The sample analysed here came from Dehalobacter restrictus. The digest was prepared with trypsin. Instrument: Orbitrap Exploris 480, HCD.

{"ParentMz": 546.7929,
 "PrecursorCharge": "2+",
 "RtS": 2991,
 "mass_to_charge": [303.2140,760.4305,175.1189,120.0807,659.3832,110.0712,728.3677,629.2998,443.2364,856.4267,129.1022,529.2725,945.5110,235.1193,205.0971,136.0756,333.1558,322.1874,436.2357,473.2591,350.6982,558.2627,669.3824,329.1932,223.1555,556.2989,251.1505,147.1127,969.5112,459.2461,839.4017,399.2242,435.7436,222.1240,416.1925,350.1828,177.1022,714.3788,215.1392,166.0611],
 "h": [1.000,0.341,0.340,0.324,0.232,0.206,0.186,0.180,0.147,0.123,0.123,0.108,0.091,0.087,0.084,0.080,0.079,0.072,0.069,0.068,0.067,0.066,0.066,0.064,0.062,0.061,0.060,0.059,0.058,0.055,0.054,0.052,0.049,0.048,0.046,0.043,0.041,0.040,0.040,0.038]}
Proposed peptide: FGQTLGADKR (secure, 99%)
Chemical formula: C47H77N15O15
Calculated mass: 1091.5724 Da
Mass error: -1.0 ppm
Matched intensity: 58%
Bond coverage: 6 of 9
Protein match: Cobalamin biosynthesis protein CbiX (GQ588_14570, A0A857DN39)
Position in protein: 102-111
Organism: Dehalobacter restrictus
Peptide ends: one end was not made by the enzyme
Order taken from the database: L5-D8
Explained peaks: 120.0807 immonium F | 175.1189 y1 | 177.1022 a2 | 205.0971 b2 | 215.1392 int. TL | 303.2140 y2 | 333.1558 b3 | 416.1925 b4-H2O | 435.7436 y8-H2O^2 | 436.2357 y8-NH3^2 | 473.2591 y9^2 | 529.2725 b5-H2O | 659.3832 y6 | 760.4305 y7 | 945.5110 y9